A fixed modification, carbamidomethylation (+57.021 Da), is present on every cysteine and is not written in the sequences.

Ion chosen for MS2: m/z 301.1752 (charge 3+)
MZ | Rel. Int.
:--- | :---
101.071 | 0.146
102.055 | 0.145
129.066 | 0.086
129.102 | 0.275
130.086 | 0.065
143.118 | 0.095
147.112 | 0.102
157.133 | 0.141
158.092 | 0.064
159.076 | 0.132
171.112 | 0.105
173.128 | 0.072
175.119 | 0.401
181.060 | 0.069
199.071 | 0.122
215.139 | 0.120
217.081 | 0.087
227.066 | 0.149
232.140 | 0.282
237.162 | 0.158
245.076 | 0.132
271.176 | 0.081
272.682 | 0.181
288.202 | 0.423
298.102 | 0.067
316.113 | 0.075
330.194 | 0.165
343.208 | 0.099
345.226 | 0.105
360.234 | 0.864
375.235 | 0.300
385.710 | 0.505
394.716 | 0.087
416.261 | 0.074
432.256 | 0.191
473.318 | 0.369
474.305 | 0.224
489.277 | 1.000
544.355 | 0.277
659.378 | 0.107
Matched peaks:
147.112,y1 +K
360.234,y3 +GR
473.318,y4 +I
237.162,y4^2
544.355,y5 +A
272.682,y5^2
659.378,y6 +D
330.194,y6^2
394.716,y7^2 +E
129.102,y1-18
130.086,y1-17
343.208,y3-17
385.710,y7-18^2
215.139,a2
298.102,internal EDA-18
316.113,internal EDA
102.055,Imm-E
Top candidate: IEDAIGRK
Reliability: 99%
Modified residues: none
Monoisotopic mass: 900.5029 Da
Mass error: +1.0 ppm
Intensity explained: 45%
Backbone bonds with an ion: 6 of 7
Stretches of unproven order: G6-R7

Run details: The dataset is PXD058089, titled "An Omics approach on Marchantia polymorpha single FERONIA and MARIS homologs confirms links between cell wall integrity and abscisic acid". Sample origin: Marchantia polymorpha. Recorded for this sample: run type: fraction series; material: thallus with rhizoids; pooled conditions: Tak-1, Tak-2, Mpfer-1, Mpmri-1; extract: strong cation exchange fractionation; fraction: SCX fraction 8. The protein sample was treated with trypsin for digestion. Fragmentation: HCD; instrument: Q Exactive Plus.